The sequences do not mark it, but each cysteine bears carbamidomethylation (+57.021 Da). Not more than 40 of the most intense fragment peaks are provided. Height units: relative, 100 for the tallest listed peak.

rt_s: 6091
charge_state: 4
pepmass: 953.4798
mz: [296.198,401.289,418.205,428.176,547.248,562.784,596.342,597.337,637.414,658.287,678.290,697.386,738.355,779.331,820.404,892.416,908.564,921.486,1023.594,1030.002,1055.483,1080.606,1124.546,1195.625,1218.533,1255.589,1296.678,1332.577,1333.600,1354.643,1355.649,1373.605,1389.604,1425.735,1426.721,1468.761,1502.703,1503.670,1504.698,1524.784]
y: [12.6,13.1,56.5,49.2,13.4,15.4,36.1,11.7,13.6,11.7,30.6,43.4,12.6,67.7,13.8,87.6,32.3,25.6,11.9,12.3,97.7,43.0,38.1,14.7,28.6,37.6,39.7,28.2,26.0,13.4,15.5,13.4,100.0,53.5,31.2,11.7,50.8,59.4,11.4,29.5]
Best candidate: VMLNALHAAQNSQNFIYNGAEVETDGN(+0.98)SLAHVILR
Posterior probability: 90%
Modified residues: deamidation on N27; Monoisotopic mass: 3809.8795 Da; Precursor error: +2.8 ppm; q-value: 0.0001; Protein match: Phospho-2-dehydro-3-deoxyheptonate aldolase (IGS65_009270, A0AAX1K274); Protein positions: 190-224; Measured neutral mass: 3809.890 Da; Order not shown by the fragments: V1-A9, Q10-F15, Y17-E21, S28-A30, H31-V32, I33-R35
Annotation: {"401.289": "y3", "637.414": "y5", "738.355": "b14-NH3(2+)", "820.404": "b15(2+)", "908.564": "y8", "921.486": "b9", "1023.594": "y9", "1030.002": "y19(2+)", "1080.606": "y10", "1195.625": "y11", "1296.678": "y12", "1425.735": "y13", "1524.784": "y14"}

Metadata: In terms of species, the sample is from Streptococcus mutans serotype C. Conditions of this sample: material: cytoplasmic membrane; medium: Terleckyj defined medium; genotype: srtA deletion. Digestion was done with trypsin. Instrument | Q Exactive HF.